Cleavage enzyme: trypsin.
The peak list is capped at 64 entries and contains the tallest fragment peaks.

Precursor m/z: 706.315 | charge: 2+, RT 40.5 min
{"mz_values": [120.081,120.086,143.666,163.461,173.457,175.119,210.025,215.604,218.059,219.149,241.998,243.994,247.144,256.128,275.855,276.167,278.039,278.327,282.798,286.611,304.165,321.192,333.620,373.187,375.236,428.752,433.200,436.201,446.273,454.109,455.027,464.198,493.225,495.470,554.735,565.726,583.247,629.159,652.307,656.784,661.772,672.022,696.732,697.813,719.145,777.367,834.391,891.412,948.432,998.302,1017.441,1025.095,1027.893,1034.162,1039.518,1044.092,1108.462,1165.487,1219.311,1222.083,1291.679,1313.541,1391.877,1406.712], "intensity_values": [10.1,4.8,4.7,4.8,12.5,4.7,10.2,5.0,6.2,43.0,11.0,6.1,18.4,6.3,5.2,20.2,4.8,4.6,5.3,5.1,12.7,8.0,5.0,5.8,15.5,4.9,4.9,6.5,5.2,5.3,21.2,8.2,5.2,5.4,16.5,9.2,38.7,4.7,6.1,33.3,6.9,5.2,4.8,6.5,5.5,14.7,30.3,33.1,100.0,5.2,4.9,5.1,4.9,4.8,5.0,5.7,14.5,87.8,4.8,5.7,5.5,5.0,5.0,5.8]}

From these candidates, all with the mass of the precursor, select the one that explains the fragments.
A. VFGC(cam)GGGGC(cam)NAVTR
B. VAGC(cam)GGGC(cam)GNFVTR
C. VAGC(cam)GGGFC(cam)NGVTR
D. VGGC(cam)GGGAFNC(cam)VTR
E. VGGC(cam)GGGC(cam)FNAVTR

A

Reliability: 99%
Labelled peaks: 948.432 y10; 1165.487 y12; 219.149 a2; 583.247 y12^2; 656.784 y13^2; 891.412 y9; 834.391 y8; 276.167 y2; 247.144 b2; 554.735 y11^2; 375.236 y3; 777.367 y7; 1108.462 y11; 304.165 b3; 120.081 imm. F; 464.198 b4; 436.201 a4; 218.059 internal-GC(cam); 446.273 y4; 175.119 y1